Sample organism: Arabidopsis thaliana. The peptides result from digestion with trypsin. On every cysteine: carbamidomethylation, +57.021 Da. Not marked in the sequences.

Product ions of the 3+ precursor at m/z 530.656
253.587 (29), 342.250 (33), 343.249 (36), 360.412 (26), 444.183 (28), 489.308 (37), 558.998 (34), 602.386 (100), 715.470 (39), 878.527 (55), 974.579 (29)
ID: LALAETIYIITAAVK
Match confidence: fairly confident, 90%
Also possible: -
Modified residues: none
Calculated mass: 1588.9440 Da
Explained intensity: 58%
Cleavages seen: 4 of 14
Neutral mass: 1588.946 Da
Assignments: 489.31 -> y5; 602.39 -> y6; 715.47 -> y7; 878.53 -> y8; 974.58 -> y9-NH3